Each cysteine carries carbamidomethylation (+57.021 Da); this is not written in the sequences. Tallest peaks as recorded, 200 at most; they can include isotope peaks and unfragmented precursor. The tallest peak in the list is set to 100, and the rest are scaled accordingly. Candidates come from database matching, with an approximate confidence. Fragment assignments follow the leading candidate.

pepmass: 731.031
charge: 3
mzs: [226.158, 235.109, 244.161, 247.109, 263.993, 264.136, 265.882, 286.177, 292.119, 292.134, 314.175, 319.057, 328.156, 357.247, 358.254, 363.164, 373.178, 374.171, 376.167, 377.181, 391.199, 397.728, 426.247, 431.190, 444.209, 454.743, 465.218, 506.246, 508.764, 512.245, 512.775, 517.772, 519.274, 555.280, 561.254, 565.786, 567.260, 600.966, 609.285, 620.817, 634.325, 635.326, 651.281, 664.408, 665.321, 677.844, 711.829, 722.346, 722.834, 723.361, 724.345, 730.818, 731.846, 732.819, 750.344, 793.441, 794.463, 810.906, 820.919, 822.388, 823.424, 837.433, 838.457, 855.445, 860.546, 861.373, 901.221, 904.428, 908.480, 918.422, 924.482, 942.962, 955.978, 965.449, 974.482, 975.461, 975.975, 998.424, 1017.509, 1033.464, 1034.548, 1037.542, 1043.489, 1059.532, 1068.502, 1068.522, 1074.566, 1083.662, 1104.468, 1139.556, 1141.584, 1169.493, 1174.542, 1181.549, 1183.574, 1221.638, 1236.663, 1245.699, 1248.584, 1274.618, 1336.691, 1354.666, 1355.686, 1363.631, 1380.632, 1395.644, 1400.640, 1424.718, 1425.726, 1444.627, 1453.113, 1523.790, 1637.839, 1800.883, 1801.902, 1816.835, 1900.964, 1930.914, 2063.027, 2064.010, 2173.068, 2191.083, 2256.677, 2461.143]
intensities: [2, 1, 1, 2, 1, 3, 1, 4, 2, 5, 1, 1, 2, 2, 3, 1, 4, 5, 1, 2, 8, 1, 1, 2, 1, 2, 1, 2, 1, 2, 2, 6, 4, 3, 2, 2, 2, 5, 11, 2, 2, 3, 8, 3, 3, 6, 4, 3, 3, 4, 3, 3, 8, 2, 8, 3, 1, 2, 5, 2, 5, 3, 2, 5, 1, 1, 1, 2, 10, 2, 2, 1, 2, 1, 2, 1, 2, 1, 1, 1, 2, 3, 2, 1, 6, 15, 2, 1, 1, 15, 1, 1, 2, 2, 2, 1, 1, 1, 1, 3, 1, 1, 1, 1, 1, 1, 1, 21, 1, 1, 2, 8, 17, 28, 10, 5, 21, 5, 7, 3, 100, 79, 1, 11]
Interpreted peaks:
p	2191.083
y15	1800.883
y12	1424.718
y14	1637.839
y9	1068.522
y10	1139.556
y8	908.480
b6-17	750.344
b3	391.199
y13	1523.790
b5-17	651.281
y17	2063.027
b8-18(2+)	517.772
b16-17	1930.914
b2	292.134
y15(3+)	600.966
b3-17	374.171
b15-18	1816.835
a2	264.136
y7	793.441
y6	664.408
int VYN	377.181
b16(2+)	974.482
y14-17(2+)	810.906
y8(2+)	454.743
b8-18	1034.548
y3	357.247
b16-18(2+)	965.449
b14(2+)	861.373
b11-18	1380.632
y12 isotope	1425.726
y2	244.161
Match: QYVYNVAK[hydroxyisobutyryl]ACDEGHIIPK (more likely than not)

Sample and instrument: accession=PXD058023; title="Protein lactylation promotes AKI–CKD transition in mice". Sample from Mus musculus. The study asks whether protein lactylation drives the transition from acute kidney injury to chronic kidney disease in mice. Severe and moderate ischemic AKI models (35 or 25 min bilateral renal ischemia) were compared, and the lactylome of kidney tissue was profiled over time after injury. Proteolysis: trypsin. Mass spectrometer used: timsTOF Pro. The software merged each recognised isotope cluster into one peak at charge 1.